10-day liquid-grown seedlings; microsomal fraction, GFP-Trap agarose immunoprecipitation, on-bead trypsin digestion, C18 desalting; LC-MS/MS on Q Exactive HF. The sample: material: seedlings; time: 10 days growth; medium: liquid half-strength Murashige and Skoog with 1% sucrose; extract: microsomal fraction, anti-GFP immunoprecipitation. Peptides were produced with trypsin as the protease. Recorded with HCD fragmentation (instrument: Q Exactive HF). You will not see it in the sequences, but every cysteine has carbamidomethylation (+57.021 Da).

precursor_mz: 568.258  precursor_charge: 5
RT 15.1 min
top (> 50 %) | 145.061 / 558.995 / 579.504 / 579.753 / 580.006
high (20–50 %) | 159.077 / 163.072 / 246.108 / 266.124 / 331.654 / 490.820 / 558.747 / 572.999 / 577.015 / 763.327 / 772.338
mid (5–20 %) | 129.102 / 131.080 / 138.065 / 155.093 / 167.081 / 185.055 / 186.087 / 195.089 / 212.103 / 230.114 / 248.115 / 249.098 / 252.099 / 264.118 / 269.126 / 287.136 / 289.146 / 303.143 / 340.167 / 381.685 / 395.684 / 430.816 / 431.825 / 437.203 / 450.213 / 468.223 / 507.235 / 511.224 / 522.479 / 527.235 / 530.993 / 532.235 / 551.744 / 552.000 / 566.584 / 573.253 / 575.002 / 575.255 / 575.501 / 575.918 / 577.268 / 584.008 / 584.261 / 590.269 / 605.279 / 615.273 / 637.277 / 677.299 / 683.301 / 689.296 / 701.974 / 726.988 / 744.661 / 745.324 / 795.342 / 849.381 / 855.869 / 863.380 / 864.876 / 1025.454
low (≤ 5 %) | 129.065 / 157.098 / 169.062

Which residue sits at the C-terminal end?
Serine (S)

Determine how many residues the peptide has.
It contains 27 residues.

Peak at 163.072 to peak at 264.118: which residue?
gap=101.046; residue=threonine (T); residue mass=101.048

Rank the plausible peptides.
1. HQTTHGQTGDTTEHGHPSHGQTIQTGS 99%

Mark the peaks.
y2 163.07
y3 264.12
y20³⁺ 683.30
b2 266.12
b4 468.22
b5 605.28
b5²⁺ 303.14
b6²⁺ 331.65
b7²⁺ 395.68
b10²⁺ 532.24
b14³⁺ 511.22
b16²⁺ 863.38
b16³⁺ 575.92
b18³⁺ 637.28
b20³⁺ 701.97
b21³⁺ 744.66
y2-H2O 145.06
y3-H2O 246.11
b2-H2O 248.12
b2-NH3 249.10
b4-H2O 450.21
b7-H2O 772.34
b8-H2O²⁺ 437.20
b13-NH3²⁺ 689.30
int GQT-H2O 269.13
int GQT 287.14
int PSHGQ 507.24

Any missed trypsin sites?
No.

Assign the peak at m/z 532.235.
Identity of m/z 532.235: b10²⁺ - the first 10 residues (HQTTHGQTGD), charge 2+.